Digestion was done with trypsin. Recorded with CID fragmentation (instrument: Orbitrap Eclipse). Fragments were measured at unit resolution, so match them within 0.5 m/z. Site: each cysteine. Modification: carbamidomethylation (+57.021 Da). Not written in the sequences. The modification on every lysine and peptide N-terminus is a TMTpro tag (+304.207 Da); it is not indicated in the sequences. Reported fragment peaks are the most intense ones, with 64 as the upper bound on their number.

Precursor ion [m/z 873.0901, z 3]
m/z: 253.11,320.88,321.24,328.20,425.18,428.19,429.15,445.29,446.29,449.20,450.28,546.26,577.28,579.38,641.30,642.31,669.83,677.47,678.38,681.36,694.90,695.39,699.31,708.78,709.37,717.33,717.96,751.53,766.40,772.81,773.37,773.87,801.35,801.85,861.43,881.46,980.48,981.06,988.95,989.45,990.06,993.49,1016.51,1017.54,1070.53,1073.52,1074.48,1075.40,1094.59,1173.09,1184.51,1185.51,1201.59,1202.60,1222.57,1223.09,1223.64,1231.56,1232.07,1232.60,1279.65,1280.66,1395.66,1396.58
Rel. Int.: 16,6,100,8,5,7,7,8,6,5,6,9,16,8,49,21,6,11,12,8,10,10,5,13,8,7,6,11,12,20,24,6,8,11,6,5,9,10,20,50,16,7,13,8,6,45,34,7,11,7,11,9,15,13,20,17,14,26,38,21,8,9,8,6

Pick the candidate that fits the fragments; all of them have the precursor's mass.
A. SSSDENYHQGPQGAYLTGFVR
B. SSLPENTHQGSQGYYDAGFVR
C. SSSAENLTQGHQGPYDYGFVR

SSSAENLTQGHQGPYDYGFVR, candidate C.

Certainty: confident, 98%
Fragment assignments: 321.24 y(5)²⁺, 641.30 y(5), 642.31 y(5) isotope, 669.83 y(11)²⁺, 708.78 b(11)²⁺, 766.40 b(5), 773.37 b(12)²⁺, 801.85 b(13)²⁺, 989.45 b(16)²⁺, 993.49 b(7), 1016.51 y(8), 1073.52 y(9), 1074.48 y(9) isotope, 1094.59 b(8), 1184.51 y(10)-NH3, 1185.51 y(10)-NH3 isotope, 1201.59 y(10), 1202.60 y(10) isotope, 1222.57 b(9) or b(20)²⁺, 1279.65 b(10), 1395.66 y(12), 1396.58 y(12) isotope